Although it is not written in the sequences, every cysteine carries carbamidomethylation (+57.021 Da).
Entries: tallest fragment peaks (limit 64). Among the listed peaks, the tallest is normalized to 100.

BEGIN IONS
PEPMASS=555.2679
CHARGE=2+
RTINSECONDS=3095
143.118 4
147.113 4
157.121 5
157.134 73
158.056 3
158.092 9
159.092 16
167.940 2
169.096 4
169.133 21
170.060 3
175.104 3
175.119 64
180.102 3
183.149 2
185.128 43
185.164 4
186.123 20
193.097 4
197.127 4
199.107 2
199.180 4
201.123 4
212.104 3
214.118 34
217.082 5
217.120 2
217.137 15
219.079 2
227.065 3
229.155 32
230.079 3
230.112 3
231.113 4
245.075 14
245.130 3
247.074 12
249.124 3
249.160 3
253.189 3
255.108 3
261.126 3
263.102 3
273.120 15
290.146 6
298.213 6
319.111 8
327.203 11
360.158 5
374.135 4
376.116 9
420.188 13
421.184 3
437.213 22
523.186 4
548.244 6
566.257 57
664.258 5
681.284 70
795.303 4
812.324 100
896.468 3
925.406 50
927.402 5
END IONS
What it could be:
  ALIMDEFDR (99%)
PTMs: none
Molecular formula: C48H76N12O16S
Precursor error: -0.9 ppm
Matched intensity: 72%
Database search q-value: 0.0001
Protein match: Branched-chain-amino-acid aminotransferase TOXF (MMYC01_201714, A0A175WEH8)
Measured neutral mass: 1108.521 Da
Explained peaks:
175.12  y1
290.15  y2
437.21  y3
566.26  y4
681.28  y5
812.32  y6
925.41  y7
185.13  b2
298.21  b3
158.09  y1-NH3
273.12  y2-NH3
420.19  y3-NH3
548.24  y4-H2O
664.26  y5-NH3
795.30  y6-NH3
157.13  a2
217.08  int. DE-CO
217.14  int. IM-CO
219.08  int. MD-CO
227.07  int. DE-H2O
245.08  int. DE
245.13  int. IM
247.07  int. MD
263.10  int. FD
360.16  int. IMD
376.12  int. MDE
523.19  int. MDEF

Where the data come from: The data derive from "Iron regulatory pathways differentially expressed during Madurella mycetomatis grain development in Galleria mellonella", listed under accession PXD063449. Species sampled: Madurella mycetomatis. The sample: strain: MM55; material: mycelia; treatment: iron limitation; time: 7 days; medium: iron-deplete yeast nitrogen base with glucose and glutamine, pH 6.5; extract: SDS lysate, FASP tryptic digest. For digestion, trypsin was used. Mass spectrometer: Q Exactive. Fragmentation method: HCD.